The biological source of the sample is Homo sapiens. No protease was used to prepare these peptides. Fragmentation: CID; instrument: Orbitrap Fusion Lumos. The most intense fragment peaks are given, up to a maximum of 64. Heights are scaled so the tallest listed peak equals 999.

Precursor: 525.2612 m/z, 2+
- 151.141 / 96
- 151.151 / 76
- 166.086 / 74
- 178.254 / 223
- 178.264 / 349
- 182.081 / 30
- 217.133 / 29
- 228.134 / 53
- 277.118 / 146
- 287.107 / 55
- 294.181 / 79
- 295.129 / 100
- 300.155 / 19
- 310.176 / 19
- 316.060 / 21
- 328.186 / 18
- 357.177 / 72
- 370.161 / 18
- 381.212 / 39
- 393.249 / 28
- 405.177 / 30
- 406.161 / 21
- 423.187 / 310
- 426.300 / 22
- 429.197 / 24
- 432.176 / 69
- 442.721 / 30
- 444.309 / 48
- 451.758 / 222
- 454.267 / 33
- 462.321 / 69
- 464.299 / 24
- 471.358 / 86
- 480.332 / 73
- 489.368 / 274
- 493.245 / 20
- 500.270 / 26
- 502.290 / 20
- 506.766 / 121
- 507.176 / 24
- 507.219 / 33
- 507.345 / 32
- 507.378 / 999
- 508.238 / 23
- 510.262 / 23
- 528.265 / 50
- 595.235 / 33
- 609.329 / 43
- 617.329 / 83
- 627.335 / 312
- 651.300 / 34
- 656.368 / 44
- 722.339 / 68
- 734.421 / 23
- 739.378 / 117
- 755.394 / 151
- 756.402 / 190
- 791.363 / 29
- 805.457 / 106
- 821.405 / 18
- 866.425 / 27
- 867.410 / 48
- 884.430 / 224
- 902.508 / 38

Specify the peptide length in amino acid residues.
The peptide has 9 residues.

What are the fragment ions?
166.09  y1 +F
295.13  y2 +E
423.19  y3 +Q
651.30  y5 +EV
722.34  y6 +A
821.41  y7 +V
328.19  b3 +EVV
528.27  b5 +AE
627.34  b6 +V
755.39  b7 +Q
884.43  b8 +E
277.12  y2-18
405.18  y3-18
406.16  y3-17
310.18  b3-18
381.21  b4-18
609.33  b6-18
866.43  b8-18
867.41  b8-17
500.27  a5
300.16  int. VAE
357.18  int. EVQ

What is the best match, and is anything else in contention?
EVVAEVQEF
Assignment confidence: very high
Likely interfering peptide: FPANNIVKF, 2+, precursor 525.29. Ions: y2 294.18, y3 393.25, y6 734.42, b7 756.40, y7 805.46, y8 902.51